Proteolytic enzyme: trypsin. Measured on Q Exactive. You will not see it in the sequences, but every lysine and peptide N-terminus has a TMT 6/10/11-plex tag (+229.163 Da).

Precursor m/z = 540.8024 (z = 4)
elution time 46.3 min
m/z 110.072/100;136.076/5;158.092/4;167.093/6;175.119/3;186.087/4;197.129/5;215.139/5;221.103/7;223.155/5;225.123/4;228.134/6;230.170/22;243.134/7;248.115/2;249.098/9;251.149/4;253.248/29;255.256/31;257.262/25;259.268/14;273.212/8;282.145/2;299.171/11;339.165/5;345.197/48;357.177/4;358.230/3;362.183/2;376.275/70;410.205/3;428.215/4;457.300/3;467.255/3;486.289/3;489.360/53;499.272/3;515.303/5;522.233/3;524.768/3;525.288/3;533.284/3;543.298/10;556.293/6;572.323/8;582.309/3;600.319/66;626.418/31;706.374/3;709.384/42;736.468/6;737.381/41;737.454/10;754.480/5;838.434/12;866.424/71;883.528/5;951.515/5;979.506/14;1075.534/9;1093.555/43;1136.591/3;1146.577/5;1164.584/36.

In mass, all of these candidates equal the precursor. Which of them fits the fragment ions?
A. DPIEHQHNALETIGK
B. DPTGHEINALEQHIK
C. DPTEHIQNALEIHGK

Candidate B. Matches among the b and y ions: 2 for A, 13 for B and 4 for C.

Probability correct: 99%
Fragment ions:
376.275: y(1) +K
489.360: y(2) +I
626.418: y(3) +H
754.480: y(4) +Q
883.528: y(5) +E
345.197: b(1) +D
543.298: b(3) +PT
600.319: b(4) +G
737.381: b(5) +H
866.424: b(6) +E
979.506: b(7) +I
1093.555: b(8) +N
1164.584: b(9) +A
736.468: y(4)-H2O
737.454: y(4)-NH3
525.288: b(3)-H2O
582.309: b(4)-H2O
1075.534: b(8)-H2O
1146.577: b(9)-H2O
515.303: a(3)
572.323: a(4)
709.384: a(5)
951.515: a(7)
1136.591: a(9)
158.092: NA-CO internal
186.087: NA internal
215.139: EI-CO internal
223.155: HI-CO internal
225.123: EI-H2O internal
228.134: IN internal
243.134: EI internal
251.149: HI internal
299.171: INA internal
339.165: EIN-H2O internal
357.177: EIN internal
428.215: EINA internal
522.233: PTGHE internal
110.072: H immonium
230.170: tag ion